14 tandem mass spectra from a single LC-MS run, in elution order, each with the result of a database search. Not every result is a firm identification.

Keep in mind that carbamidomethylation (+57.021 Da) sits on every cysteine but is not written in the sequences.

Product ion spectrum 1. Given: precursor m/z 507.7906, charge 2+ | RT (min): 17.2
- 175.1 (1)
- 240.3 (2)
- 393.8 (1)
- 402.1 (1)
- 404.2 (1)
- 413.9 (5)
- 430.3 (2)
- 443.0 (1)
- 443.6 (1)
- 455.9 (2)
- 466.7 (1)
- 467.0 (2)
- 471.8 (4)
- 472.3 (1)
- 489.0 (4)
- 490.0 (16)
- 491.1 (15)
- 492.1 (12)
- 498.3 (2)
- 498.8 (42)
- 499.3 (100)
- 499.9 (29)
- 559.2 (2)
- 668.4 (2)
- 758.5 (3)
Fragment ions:
m/z 758.5: y7+
m/z 498.8: precursor-H2O++
ID: QKAQEIAAR, probability 0.99
PTMs: none | Neutral mass: 1013.567 Da

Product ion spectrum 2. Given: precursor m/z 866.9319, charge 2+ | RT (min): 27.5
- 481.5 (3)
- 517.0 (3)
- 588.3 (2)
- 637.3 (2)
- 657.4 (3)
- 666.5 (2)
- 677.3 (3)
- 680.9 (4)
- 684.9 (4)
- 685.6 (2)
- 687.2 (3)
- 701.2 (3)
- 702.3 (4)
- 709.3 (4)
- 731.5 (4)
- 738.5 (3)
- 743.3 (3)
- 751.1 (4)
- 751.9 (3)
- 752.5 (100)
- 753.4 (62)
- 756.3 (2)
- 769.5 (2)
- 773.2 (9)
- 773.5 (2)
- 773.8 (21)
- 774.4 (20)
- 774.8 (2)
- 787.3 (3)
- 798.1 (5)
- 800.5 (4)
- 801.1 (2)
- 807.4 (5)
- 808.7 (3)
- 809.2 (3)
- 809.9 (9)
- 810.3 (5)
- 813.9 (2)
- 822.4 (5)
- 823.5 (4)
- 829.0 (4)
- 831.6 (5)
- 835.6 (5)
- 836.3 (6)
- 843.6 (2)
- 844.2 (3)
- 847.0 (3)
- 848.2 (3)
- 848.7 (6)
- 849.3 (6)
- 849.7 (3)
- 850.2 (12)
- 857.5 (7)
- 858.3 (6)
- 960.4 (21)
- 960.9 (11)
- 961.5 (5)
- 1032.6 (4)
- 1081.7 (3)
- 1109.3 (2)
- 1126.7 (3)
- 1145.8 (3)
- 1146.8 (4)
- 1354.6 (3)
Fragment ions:
m/z 960.4: y8+
m/z 1145.8: y10+
m/z 774.4: y14++
m/z 773.5: b8+
m/z 685.6: b7-NH3+
ID: ADSVSKNAPPEFQNTK, probability 0.90
PTMs: none | Neutral mass: 1731.849 Da

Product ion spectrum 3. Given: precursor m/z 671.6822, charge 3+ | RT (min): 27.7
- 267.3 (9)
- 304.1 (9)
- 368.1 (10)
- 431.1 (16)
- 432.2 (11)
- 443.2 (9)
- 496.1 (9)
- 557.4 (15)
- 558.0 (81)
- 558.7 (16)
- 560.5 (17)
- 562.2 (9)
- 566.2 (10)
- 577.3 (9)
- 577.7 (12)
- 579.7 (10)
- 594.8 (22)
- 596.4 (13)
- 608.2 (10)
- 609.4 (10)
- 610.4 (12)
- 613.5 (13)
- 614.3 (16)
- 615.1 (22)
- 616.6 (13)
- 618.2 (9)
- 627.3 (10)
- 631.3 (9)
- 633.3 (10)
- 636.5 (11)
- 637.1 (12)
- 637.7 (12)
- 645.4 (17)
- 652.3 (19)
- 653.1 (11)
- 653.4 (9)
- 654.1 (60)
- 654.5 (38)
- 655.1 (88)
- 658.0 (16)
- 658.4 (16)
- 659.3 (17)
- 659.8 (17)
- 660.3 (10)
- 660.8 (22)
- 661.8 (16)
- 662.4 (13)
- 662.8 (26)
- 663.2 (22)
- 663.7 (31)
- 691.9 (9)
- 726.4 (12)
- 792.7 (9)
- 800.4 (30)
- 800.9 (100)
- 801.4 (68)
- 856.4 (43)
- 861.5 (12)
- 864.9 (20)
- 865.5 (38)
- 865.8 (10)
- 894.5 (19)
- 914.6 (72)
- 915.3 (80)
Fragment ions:
m/z 304.1: y2+
m/z 861.5: y7+
m/z 609.4: y10++
m/z 637.7: y11++
m/z 800.9: y14++
m/z 864.9: y15++
m/z 914.6: y16++
m/z 610.4: b6+
m/z 577.3: b11++ or y15+++
ID: GKVEPVEGNLENSEVKER, probability 0.90
PTMs: none | Neutral mass: 2012.025 Da

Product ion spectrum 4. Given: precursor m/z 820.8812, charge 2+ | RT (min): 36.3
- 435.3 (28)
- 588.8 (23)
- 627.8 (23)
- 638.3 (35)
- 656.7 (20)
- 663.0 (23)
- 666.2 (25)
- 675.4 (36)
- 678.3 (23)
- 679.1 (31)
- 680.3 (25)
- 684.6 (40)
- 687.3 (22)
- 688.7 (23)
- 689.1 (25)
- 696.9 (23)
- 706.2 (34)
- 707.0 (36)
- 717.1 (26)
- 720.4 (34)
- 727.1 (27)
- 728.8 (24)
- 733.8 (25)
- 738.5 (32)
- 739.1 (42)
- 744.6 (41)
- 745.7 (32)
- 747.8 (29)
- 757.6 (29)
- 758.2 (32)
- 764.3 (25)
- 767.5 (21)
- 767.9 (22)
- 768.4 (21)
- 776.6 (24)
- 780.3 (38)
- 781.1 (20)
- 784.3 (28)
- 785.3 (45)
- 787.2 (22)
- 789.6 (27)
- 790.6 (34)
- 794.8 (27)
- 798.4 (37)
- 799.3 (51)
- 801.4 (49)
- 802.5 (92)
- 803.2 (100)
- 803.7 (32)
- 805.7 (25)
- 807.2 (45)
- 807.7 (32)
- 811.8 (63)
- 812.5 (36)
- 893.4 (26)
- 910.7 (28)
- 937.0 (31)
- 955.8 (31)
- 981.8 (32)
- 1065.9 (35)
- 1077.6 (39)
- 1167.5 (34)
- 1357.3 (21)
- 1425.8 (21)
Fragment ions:
m/z 1167.5: y10+
m/z 1425.8: y13+
m/z 684.6: b7+
m/z 696.9: b13++
m/z 811.8: precursor-H2O++
ID: NTSGNPLQNHSLETE, probability 0.99
PTMs: none | Neutral mass: 1639.748 Da

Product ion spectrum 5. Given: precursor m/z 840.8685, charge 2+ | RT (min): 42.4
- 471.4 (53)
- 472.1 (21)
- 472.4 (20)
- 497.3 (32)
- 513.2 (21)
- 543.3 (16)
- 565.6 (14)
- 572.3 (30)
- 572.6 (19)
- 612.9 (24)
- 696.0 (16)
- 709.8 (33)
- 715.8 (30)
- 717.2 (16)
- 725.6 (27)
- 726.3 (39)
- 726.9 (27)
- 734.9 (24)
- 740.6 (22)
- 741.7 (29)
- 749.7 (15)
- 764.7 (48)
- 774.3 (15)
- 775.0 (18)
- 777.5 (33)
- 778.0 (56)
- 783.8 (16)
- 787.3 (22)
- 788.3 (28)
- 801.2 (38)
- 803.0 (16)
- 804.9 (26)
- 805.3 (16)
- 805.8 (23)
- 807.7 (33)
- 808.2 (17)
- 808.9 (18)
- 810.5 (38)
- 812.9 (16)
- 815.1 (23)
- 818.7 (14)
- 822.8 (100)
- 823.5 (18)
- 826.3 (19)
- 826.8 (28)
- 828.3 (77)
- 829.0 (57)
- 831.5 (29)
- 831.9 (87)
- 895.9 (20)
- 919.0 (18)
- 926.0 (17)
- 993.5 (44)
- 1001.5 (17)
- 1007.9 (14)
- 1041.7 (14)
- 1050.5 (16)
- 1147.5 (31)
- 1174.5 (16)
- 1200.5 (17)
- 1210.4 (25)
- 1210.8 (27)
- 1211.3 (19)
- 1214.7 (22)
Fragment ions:
m/z 471.4: y4+
m/z 572.3: y5+
m/z 1210.4: b13+
m/z 543.3: b6-H2O+
m/z 831.9: precursor-H2O++
ID: (+42.01)-MEGSGGDSGSMATPVQK, probability 0.60
Neutral mass: 1679.722 Da

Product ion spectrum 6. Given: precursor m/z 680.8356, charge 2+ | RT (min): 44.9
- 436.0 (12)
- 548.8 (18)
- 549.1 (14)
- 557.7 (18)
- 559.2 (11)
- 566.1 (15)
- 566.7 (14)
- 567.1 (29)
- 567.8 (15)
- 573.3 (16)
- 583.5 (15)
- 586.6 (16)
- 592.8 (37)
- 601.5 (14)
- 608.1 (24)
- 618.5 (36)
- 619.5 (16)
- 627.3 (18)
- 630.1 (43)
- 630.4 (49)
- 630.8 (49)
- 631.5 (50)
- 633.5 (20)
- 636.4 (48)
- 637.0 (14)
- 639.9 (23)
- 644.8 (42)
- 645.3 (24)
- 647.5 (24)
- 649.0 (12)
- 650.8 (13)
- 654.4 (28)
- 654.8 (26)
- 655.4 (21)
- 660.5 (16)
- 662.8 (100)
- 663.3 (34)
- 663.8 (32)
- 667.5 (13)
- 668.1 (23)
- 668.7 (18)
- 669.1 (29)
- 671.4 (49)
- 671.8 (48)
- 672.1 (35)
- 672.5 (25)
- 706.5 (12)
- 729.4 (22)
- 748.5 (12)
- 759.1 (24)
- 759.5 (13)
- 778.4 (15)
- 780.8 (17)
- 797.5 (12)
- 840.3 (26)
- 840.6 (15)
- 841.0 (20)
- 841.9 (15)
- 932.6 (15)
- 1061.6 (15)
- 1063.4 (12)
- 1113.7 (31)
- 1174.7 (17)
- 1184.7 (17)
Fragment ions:
m/z 759.5: y7+
m/z 627.3: y6-NH3+
m/z 671.4: precursor-H2O++
ID: KEESAGDVAETPK, probability 0.60
Neutral mass: 1359.657 Da

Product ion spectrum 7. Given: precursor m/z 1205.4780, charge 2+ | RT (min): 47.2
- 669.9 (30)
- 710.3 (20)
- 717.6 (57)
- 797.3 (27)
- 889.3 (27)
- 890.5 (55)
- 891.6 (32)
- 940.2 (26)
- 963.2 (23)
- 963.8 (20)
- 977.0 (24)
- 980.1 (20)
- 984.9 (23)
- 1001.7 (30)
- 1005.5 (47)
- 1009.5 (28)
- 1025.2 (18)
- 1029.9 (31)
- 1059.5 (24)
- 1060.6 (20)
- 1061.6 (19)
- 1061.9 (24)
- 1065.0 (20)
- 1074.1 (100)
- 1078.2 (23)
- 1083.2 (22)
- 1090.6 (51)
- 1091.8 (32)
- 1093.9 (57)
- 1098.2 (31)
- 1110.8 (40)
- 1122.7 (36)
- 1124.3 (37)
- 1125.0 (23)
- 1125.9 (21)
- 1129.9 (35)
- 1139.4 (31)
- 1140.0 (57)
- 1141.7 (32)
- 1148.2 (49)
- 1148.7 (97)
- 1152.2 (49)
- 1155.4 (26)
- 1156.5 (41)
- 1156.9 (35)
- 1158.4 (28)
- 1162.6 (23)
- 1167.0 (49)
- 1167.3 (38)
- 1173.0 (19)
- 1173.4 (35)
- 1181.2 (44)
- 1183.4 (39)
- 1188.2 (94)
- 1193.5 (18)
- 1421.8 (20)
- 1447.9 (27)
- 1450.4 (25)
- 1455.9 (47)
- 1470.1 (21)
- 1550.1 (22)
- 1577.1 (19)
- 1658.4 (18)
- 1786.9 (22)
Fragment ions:
m/z 717.6: y5+
m/z 889.3: y7+
m/z 963.2: b8+
m/z 980.1: b17++
m/z 1059.5: b9-H2O+
m/z 1173.4: b10-H2O+
m/z 1060.6: b9-H2O+ isotope
ID: (+42.01)-MDLMNDNSNNSQDGDHQNYR, probability 0.90
PTMs: acetylation on the N-terminus | Neutral mass: 2408.941 Da

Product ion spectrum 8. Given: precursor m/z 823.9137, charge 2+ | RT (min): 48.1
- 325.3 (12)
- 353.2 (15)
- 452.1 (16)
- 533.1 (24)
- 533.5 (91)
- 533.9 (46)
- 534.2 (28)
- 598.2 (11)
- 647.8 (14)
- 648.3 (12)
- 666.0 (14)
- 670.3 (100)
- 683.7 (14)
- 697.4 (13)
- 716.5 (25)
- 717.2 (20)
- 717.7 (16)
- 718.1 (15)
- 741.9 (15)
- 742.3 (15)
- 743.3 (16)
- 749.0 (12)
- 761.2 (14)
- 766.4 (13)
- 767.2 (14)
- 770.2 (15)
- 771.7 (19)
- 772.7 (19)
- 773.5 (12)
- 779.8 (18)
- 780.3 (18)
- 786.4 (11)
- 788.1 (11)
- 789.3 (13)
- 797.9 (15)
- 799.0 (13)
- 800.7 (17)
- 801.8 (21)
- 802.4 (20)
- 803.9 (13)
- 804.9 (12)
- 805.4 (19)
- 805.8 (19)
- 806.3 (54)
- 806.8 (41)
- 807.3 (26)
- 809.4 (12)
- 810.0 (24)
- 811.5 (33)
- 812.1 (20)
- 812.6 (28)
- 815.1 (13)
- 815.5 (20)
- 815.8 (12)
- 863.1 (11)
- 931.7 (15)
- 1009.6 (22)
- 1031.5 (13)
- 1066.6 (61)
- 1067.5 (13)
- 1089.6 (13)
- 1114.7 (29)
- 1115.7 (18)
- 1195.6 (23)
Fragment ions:
m/z 533.5: y5+
m/z 670.3: y6+
m/z 1009.6: y9+
m/z 1066.6: y10+
m/z 533.9: y10++
m/z 1195.6: y11+
m/z 353.2: b4+
m/z 1114.7: b11+
m/z 325.3: a4+
m/z 815.1: precursor-H2O++
m/z 1067.5: y10+ isotope
m/z 1115.7: b11+ isotope
ID: (-17.03)-QLGAVEGPLEHPSSSR, probability 0.99
PTMs: cyclisation to pyroglutamate on the N-terminus | Neutral mass: 1645.813 Da

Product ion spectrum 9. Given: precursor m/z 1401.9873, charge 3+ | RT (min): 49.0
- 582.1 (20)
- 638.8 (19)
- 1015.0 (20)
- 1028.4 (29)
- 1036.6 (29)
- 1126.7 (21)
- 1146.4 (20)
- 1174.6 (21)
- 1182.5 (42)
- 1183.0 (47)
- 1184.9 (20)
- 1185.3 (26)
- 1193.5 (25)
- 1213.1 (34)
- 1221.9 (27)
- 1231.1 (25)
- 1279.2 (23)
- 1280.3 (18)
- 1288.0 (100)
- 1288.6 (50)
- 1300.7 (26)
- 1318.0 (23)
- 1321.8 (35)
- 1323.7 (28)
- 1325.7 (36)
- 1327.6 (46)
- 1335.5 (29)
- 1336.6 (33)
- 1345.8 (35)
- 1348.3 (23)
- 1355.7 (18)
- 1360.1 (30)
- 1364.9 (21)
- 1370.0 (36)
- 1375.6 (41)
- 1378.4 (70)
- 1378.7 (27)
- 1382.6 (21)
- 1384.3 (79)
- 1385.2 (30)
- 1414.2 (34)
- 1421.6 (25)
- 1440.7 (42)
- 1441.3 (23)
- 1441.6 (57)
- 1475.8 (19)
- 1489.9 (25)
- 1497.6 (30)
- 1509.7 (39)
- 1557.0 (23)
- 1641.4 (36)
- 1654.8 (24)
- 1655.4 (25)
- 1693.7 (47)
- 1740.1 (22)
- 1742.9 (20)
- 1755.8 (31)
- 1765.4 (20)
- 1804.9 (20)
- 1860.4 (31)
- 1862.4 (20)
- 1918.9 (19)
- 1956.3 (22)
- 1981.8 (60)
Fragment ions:
m/z 1440.7: y12+
m/z 1221.9: y22++
m/z 1860.4: y33++
m/z 1981.8: y35++
m/z 1321.8: y35+++
m/z 1183.0: b21++
m/z 1382.6: b25++
m/z 1497.6: b27++
m/z 1755.8: b32++
m/z 1193.5: y21++ or y10-NH3+
m/z 1325.7: y11+ or y24++
ID: KLENLESEILEQQHAGSIDNDVSVDDDKNASDYCQPK, probability 0.90
PTMs: only the fixed ones | Neutral mass: 4202.940 Da

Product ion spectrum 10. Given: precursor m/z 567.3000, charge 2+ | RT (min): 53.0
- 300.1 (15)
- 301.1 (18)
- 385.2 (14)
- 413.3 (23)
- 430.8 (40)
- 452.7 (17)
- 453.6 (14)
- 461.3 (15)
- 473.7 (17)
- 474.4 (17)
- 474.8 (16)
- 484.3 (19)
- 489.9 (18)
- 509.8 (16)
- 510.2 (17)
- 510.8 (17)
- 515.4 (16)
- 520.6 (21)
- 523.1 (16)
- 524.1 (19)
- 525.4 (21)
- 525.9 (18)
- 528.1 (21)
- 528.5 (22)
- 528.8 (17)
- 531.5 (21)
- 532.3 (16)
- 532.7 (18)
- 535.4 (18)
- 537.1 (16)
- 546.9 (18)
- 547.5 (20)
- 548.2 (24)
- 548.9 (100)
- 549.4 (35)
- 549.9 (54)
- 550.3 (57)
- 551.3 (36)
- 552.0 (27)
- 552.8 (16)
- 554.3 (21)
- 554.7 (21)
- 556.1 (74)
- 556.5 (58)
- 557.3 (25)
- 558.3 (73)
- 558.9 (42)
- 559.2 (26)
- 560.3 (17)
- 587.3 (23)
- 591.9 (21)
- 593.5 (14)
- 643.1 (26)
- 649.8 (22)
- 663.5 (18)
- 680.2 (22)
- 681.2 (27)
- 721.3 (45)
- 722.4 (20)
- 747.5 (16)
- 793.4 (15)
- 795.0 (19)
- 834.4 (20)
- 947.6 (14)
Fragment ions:
m/z 721.3: y7+
m/z 834.4: y8+
m/z 947.6: y9+
m/z 300.1: b3+
m/z 413.3: b4+
m/z 484.3: b5+
m/z 385.2: a4+
m/z 558.3: precursor-H2O++
m/z 722.4: y7+ isotope
ID: DALLASDMGLK, probability 0.90
PTMs: none | Neutral mass: 1132.585 Da

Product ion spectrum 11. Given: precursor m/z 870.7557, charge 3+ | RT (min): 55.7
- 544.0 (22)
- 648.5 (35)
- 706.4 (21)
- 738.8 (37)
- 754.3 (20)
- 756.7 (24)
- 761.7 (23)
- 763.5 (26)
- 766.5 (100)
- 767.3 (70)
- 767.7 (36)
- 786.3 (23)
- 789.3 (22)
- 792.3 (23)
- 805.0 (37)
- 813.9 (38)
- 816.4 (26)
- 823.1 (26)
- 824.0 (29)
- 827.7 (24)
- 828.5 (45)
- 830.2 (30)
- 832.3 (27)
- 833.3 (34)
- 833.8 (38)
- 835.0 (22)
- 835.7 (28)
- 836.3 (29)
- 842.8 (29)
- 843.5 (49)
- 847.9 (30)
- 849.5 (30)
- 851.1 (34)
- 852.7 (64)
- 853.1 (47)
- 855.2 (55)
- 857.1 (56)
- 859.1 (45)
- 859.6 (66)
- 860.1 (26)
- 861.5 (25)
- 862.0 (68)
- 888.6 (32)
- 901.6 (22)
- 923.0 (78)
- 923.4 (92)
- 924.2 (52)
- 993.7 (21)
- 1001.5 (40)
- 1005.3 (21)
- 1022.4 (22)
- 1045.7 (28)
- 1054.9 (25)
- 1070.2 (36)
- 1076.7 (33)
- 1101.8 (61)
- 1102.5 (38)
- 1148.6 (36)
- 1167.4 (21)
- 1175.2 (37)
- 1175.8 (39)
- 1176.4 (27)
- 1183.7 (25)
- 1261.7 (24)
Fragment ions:
m/z 706.4: y12++
m/z 855.2: y15++
m/z 1167.4: y21++
m/z 544.0: b10++
m/z 859.1: b16++
m/z 923.4: b17++
m/z 1101.8: b20++
m/z 1175.2: b21++
m/z 766.5: y6+ or b14++
ID: YNTHDEAALAIQM(+15.99)GNAQPFLFSR, probability 0.90
PTMs: oxidation on M13 | Neutral mass: 2609.245 Da

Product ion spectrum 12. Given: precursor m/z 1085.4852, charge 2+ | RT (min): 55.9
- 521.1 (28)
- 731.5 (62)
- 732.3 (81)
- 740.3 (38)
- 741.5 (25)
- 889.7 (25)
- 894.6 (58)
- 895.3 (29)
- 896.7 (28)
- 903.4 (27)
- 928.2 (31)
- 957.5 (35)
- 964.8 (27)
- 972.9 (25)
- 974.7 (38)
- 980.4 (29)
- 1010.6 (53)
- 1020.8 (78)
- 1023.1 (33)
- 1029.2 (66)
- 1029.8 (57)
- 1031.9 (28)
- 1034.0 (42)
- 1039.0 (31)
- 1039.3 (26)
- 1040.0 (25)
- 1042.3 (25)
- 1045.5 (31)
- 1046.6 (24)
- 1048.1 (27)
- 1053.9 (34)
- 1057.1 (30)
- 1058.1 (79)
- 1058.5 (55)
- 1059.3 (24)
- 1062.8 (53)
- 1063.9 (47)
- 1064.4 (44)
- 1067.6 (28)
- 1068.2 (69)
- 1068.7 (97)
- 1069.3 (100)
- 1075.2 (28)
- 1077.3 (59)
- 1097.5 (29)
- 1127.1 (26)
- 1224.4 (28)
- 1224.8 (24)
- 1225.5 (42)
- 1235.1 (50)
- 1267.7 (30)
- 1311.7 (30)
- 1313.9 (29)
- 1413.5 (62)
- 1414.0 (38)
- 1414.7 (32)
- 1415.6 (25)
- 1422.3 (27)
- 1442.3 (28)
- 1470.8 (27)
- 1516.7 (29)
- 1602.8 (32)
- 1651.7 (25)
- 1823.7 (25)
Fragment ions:
m/z 731.5: y6+
m/z 894.6: y7+
m/z 1224.4: y11+
m/z 1311.7: y12+
m/z 740.3: b8-H2O+
ID: DSNGPSSLTSGASDYPNPFEK, probability 0.60
Neutral mass: 2168.956 Da

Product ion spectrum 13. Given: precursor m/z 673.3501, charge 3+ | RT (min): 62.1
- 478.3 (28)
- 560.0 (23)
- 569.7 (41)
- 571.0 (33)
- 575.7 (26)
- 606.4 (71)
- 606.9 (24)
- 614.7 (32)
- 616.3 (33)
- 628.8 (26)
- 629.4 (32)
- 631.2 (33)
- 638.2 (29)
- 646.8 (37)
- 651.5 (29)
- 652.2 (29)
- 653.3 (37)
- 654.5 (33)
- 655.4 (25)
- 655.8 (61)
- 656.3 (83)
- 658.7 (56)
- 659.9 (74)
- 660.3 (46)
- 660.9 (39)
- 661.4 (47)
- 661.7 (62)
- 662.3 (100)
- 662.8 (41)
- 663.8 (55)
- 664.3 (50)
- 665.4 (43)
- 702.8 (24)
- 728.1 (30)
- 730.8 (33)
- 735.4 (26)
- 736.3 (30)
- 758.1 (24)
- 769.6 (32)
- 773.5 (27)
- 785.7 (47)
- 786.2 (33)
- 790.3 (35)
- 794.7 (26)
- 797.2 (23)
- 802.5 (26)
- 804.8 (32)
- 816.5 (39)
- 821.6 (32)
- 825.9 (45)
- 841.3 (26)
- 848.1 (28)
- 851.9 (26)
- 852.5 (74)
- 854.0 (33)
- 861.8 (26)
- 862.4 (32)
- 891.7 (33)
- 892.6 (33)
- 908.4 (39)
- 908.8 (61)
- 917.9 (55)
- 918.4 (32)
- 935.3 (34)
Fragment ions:
m/z 790.3: y7+
m/z 614.7: b13++
m/z 735.4: b15++
m/z 786.2: b16++
ID: ALLAEALSSEAATLQTEDGK, probability 0.90
PTMs: none | Neutral mass: 2017.028 Da

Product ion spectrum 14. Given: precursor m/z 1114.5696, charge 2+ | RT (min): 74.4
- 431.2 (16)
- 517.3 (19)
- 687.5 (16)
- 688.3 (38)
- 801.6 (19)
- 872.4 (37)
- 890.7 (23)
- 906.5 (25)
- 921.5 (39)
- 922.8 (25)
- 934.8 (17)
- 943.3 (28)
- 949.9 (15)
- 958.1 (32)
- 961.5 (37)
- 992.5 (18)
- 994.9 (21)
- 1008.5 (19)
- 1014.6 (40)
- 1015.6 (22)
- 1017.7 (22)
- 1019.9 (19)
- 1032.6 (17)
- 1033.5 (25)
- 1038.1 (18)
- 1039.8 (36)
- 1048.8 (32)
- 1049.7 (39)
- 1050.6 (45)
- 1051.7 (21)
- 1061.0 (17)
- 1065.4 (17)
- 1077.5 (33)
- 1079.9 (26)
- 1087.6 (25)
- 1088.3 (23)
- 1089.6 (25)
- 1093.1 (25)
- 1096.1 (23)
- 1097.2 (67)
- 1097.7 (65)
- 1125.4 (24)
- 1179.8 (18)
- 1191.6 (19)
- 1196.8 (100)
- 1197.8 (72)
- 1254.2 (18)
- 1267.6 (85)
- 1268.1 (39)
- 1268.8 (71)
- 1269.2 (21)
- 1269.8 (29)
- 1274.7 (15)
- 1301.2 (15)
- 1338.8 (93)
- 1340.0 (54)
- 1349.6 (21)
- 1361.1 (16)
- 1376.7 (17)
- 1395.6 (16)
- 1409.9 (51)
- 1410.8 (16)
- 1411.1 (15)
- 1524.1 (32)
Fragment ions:
m/z 517.3: y5+
m/z 687.5: y7+
m/z 921.5: y9+
m/z 1049.7: y10+
m/z 1196.8: y11+
m/z 1267.6: y12+
m/z 1338.8: y13+
m/z 1409.9: y14+
m/z 961.5: b9+
m/z 1032.6: b10+
m/z 431.2: b4-H2O+
m/z 688.3: b6-H2O+
m/z 801.6: b7-H2O+
m/z 872.4: b8-H2O+
m/z 943.3: b9-H2O+
m/z 1014.6: b10-H2O+
m/z 1376.7: b13-H2O+
m/z 890.7: b8+ or y17++
m/z 1179.8: b11+ or y11-NH3+
m/z 1015.6: b10-H2O+ isotope
m/z 1197.8: y11+ isotope
m/z 1340.0: y13+ isotope
m/z 1410.8: y14+ isotope
ID: EFGDQELAAAFQSFGIVLSAK, probability 0.90
PTMs: none | Neutral mass: 2227.125 Da

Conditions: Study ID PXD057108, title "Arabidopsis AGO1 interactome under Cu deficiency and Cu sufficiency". Source organism: Arabidopsis thaliana. Sample conditions: strain: Col-0; material: seedlings; time: 12 days growth; extract: Strep-Tactin affinity purification of TST-AGO1 complexes. Digested with trypsin. Run on Orbitrap Fusion, fragmented with CID. Fragments were measured at unit resolution, so match them within 0.5 m/z.